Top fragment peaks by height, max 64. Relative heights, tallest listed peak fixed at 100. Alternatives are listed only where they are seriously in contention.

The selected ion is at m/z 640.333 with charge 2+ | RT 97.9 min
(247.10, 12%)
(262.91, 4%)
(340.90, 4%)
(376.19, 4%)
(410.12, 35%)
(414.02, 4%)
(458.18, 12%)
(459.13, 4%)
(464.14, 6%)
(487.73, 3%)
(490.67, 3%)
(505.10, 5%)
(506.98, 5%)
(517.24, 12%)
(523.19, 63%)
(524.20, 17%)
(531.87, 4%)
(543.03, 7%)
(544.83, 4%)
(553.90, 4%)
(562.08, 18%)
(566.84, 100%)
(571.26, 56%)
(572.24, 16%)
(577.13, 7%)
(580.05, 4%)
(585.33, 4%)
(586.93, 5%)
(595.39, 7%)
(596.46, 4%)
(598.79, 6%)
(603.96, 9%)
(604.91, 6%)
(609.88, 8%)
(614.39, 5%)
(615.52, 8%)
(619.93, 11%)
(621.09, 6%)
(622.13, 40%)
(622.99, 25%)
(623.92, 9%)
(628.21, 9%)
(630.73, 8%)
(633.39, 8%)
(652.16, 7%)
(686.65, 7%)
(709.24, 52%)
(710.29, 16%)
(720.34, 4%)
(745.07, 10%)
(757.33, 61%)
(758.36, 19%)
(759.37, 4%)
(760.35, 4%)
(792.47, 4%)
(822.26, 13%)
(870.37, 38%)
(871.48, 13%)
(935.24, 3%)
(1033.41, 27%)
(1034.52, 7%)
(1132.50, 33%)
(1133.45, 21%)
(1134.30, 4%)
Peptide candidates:
#1 IC(cam)ALLGEIYVE (confident, 99%)
Modified residues: carbamidomethylation on C2 | Chemical formula: C58H94N12O18S | Cleavages seen: 7 of 10 | Precursor neutral mass: 1278.651 Da | Order not shown by the fragments: I1-L4
Ions assigned: [(247.10, "y_2"), (410.12, "y_3"), (458.18, "b_4"), (459.13, "b_4 iso1"), (505.10, "y_4-H2O"), (523.19, "y_4"), (524.20, "y_4 iso1"), (571.26, "b_5"), (572.24, "b_5 iso1"), (628.21, "b_6"), (652.16, "y_5"), (709.24, "y_6"), (710.29, "y_6 iso1"), (757.33, "b_7"), (758.36, "b_7 iso1"), (822.26, "y_7"), (870.37, "b_8"), (871.48, "b_8 iso1"), (1033.41, "b_9"), (1034.52, "b_9 iso1"), (1132.50, "b_10"), (1133.45, "b_10 iso1")]

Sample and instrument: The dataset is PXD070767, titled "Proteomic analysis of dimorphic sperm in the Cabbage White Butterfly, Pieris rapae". Sample: Pieris rapae rapae. Sperm from ejaculatory duct separated by panning in PBS with protease inhibitor, pelleted; tryptic peptides on 50 cm PepMap C18, 240 min gradient, Orbitrap Fusion Lumos DDA positive mode, CID MS2; label-free quantification in Proteome Discoverer 2.4. The sample: health: wild-caught adult male. The proteins were cleaved with trypsin. How were the spectra acquired? On Orbitrap Fusion Lumos, using CID. Expect fragment mass errors of up to 0.5 m/z.